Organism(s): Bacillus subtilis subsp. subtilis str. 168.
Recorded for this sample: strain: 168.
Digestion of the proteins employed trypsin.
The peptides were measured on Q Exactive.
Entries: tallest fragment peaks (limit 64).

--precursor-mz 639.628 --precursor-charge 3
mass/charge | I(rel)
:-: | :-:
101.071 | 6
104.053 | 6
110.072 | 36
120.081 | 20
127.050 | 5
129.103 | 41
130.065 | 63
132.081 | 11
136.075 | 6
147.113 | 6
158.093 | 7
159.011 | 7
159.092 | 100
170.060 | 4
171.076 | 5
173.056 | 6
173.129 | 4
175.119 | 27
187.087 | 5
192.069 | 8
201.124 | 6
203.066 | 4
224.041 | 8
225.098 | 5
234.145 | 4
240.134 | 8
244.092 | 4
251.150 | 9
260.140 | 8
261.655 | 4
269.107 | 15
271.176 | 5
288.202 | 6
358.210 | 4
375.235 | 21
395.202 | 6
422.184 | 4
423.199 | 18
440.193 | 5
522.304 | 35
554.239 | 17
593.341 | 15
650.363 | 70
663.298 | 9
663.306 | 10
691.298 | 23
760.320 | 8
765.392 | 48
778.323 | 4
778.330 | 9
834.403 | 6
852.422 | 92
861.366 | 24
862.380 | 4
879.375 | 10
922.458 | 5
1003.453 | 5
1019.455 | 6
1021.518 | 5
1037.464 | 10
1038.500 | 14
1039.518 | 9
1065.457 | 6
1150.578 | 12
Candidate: GDLHMHSTWSDGAFSIR [99%]
Molecular formula: C83H121N25O26S
Calculated monoisotopic mass: 1915.8635 Da
Matched intensity: 73%
Bond coverage: 14 of 16
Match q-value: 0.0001
Source protein: DNA polymerase/3'-5' exonuclease PolX (polX, P94544)
Taxon: Bacillus subtilis
Precursor neutral mass: 1915.862 Da
Fragment matches: 159.092 imm. W | 852.422 y8 | 650.363 y6 | 765.392 y7 | 110.072 imm. H | 522.304 y4 | 175.119 y1 | 861.366 b8-H2O | 691.298 b6 | 375.235 y3 | 120.081 imm. F | 423.199 b4 | 554.239 b5 | 269.107 internal HM | 593.341 y5 | 1038.500 y9 | 663.306 a6 | 1037.464 a9 | 879.375 b8 | 778.330 b7 | 251.150 internal LH | 760.320 b7-H2O | 158.093 y1-NH3 | 288.202 y2 | 173.056 b2 | 1065.457 b9 | 834.403 y8-H2O | 395.202 a4 | 104.053 imm. M | 201.124 internal SI | 440.193 b8(2+) | 271.176 y2-NH3 | 225.098 internal HS | 173.129 internal SI-CO | 244.092 internal DGA | 358.210 y3-NH3 | 203.066 internal SD | 261.655 y4(2+)